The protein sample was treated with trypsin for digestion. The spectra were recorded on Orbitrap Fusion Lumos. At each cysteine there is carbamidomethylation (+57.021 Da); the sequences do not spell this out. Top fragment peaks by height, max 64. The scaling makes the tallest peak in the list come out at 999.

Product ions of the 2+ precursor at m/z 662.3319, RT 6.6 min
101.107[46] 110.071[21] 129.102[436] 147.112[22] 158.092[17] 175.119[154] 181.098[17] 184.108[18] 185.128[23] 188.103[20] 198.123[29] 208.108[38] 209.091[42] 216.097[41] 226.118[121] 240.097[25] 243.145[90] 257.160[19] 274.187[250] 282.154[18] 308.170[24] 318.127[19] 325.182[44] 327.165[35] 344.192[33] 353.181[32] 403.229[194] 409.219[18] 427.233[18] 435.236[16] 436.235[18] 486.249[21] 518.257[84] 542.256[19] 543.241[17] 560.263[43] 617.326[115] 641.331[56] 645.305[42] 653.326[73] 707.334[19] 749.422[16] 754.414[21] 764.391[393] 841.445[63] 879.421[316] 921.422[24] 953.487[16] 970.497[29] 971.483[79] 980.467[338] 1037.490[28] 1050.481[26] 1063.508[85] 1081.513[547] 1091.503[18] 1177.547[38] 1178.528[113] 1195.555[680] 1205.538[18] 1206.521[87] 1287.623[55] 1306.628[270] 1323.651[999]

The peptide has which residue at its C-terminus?
Arginine (R).

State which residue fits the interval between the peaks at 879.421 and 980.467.
The distance between the peaks is 101.046, which fits the residue mass of threonine (T), 101.048.

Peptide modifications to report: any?
No reportable modification.

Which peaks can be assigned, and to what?
175.119: y_1
274.187: y_2
403.229: y_3
518.257: y_4
617.326: y_5
764.391: y_6
879.421: y_7
980.467: y_8
1081.513: y_9
1195.555: y_10
243.145: b_2
344.192: b_3
560.263: b_5
707.334: b_6
921.422: b_8
1050.481: b_9
158.092: y_1-NH3
257.160: y_2-NH3
1063.508: y_9-H2O
1177.547: y_10-H2O
1178.528: y_10-NH3
226.118: b_2-NH3
327.165: b_3-NH3
427.233: b_4-H2O
542.256: b_5-H2O
543.241: b_5-NH3
101.107: a_1
653.326: precursor-H2O²⁺
1323.651: precursor
188.103: int NT-CO
216.097: int NT
318.127: int TTD

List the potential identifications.
  KNTTDFVDEVR (confidence 99%)

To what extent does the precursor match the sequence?
We calculate m/z 662.3306, so the error is +2.0 ppm.

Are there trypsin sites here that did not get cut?
1, C-terminal to K1.